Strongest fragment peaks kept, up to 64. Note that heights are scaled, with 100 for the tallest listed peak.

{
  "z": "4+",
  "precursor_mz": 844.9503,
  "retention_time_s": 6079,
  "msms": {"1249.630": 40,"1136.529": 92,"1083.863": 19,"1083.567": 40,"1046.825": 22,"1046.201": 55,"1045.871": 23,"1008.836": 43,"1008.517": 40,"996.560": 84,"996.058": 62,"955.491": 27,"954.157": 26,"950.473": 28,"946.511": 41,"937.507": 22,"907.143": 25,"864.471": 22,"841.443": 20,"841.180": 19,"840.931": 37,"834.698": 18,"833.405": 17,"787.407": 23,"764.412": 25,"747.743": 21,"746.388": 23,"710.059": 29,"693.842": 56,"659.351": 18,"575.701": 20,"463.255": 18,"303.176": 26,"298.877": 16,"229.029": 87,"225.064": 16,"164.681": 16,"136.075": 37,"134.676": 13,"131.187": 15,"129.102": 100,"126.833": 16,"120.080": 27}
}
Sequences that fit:
  KLLYNNVSNFGRLASTLVHLGEYQAAVDGAR [0.90]
Chemical formula: C150H238N44O45 | Monoisotopic mass: 3375.7688 Da | Error: +1.0 ppm | Explained intensity: 54% | Backbone bonds with an ion: 11 of 30 | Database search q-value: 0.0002 | Protein's organism: Homo sapiens | Measured neutral mass: 3375.772 Da | Stretches of unproven order: L3-L17, G21-E22, V27-D28, G29-R31
Peaks accounted for: 120.080 -> imm. F | 136.075 -> imm. Y | 303.176 -> y3 | 659.351 -> y7 | 693.842 -> y13^2+ | 710.059 -> b19^3+ | 747.743 -> b20^3+ | 787.407 -> y8 | 841.443 -> y16-18^2+ | 937.507 -> b17-18^2+ | 946.511 -> b17^2+ | 950.473 -> y9 | 954.157 -> b26^3+ | 996.058 -> b18^2+ | 996.560 -> b18^2+ isotope | 1045.871 -> y29^3+ | 1046.201 -> y29^3+ isotope | 1083.567 -> y30^3+ | 1136.529 -> y11 | 1249.630 -> y12

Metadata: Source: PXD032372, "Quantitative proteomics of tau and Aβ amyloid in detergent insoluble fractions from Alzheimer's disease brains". organism=Homo sapiens. Experimental condition: material: frontal cortex; clinical group: Alzheimer's disease. The peptides come from proteins digested with Lys-N. Acquisition: HCD on Orbitrap Eclipse.